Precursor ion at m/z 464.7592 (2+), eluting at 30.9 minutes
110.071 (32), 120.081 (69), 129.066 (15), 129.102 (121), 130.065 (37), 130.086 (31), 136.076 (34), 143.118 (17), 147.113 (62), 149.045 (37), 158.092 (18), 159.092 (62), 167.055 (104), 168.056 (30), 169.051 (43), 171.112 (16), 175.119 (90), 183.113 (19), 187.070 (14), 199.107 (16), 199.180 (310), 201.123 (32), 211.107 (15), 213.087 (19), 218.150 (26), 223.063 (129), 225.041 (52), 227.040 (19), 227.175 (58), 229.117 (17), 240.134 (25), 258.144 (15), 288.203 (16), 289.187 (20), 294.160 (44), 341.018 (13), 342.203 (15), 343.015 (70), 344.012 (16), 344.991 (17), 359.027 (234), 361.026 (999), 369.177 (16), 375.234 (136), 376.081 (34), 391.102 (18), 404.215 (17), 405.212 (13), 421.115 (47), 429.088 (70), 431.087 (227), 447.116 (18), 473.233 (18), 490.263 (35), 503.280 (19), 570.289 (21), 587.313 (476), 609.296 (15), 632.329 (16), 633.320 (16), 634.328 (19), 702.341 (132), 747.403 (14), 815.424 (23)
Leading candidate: LIDPDSLR - very strong, 99%
Monoisotopic mass: 927.5025 Da
Precursor mass error: +1.4 ppm
Share of listed intensity explained: 31%
Bonds covered: 7 of 7
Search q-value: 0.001
Specificity: one end was not made by the enzyme
Order not fixed by the main ion series: none
Fragment assignments: 587.313 y5, 199.180 a2, 375.234 y3, 702.341 y6, 175.119 y1, 227.175 b2, 294.160 y5²⁺, 490.263 y4, 815.424 y7, 570.289 y5-NH3, 473.233 y4-NH3, 158.092 y1-NH3, 288.203 y2, 342.203 b3

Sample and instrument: The proteins were cleaved with trypsin. The peptide ions were fragmented by HCD; the mass spectrometer was Q Exactive.